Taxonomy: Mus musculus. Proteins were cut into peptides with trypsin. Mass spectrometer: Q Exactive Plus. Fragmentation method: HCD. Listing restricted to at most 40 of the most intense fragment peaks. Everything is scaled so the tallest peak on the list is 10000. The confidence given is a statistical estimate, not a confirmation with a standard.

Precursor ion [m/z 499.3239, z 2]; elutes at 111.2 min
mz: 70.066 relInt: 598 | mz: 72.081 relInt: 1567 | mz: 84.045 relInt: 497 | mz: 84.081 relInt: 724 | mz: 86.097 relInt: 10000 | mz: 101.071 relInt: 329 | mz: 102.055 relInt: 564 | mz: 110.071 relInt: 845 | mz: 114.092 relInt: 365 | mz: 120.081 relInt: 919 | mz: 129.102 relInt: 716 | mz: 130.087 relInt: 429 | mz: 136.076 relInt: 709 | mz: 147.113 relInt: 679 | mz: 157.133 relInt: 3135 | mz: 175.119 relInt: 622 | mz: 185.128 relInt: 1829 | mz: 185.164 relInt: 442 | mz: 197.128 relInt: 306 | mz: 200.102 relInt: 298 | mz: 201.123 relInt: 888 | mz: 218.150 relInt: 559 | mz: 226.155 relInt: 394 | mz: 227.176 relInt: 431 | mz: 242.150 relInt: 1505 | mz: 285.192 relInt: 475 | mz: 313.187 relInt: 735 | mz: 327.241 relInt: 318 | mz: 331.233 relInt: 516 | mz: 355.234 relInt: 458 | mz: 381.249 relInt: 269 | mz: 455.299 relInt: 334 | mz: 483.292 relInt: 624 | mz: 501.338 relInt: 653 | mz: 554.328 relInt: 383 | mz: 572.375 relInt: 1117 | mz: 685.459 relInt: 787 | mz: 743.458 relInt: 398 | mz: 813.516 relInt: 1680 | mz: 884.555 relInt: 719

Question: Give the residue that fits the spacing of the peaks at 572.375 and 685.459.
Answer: For a gap of 113.084, the match is leucine or isoleucine (L/I), with residue mass 113.084.

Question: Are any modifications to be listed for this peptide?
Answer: No, none.

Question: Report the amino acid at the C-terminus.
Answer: Lysine [K].

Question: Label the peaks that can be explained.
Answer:
ion	m/z
y1+ +K	147.113
y2+ +A	218.150
y3+ +I	331.233
y5+ +GL	501.338
y6+ +A	572.375
y7+ +L	685.459
y9+ +GA	813.516
y10+ +A	884.555
b2+ +LA	185.128
b3+ +G	242.150
b4+ +A	313.187
b7+ +LAG	554.328
y1-H2O+	129.102
y1-NH3+	130.087
y2-NH3+	201.123
a2+	157.133
a4+	285.192
int(AGA)	200.102
int(LI)	227.176
int(LAGL)	355.234
imm K-NH3	84.081
imm L/I	86.097

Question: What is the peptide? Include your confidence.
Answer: {"LAGALAGLIAK": "very strong, 99%"}

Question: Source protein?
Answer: Dystonin (Dst, Q91ZU6), residues 6848 to 6858.

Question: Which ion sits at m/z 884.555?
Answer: Peak m/z 884.555 -> y10+: the last 10 residues (AGALAGLIAK), charge 1+.

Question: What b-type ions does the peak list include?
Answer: b2, b3, b4 and b7.

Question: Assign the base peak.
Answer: The peak at m/z 86.097 is imm L/I: the immonium ion of leucine or isoleucine.